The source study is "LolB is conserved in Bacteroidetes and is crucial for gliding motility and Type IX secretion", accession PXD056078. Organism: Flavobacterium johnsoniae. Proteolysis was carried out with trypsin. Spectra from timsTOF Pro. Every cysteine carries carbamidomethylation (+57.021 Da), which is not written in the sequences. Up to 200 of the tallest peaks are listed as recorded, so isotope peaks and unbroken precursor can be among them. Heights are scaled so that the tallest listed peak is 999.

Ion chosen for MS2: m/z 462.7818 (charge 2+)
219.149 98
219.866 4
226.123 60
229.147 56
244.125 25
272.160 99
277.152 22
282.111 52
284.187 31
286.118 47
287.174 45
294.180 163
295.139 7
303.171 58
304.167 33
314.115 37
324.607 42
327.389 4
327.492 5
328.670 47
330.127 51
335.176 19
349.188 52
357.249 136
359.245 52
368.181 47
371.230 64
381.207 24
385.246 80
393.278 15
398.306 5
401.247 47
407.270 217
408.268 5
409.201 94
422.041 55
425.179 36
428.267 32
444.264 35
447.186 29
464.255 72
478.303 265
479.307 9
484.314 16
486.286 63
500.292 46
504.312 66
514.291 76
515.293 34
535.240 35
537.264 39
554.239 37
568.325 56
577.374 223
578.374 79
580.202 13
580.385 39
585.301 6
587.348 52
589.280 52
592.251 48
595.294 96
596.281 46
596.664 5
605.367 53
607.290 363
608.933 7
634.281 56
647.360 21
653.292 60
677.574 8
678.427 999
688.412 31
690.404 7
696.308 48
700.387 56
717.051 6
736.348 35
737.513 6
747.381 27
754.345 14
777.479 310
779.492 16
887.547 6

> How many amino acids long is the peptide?
8 residues.

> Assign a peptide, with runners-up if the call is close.
1. FVTVALFK, probability 99%

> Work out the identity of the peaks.
y2 +FK at 294.180, y3 +L at 407.270, y4 +A at 478.303, y5 +V at 577.374, y6 +T at 678.427, y7 +V at 777.479, y2-NH3 at 277.152, b5-H2O at 500.292, a2 at 219.149, int. TVA at 272.160, int. VTVA at 371.230, int. TVAL at 385.246, y4 isotope at 479.307, y5 isotope at 578.374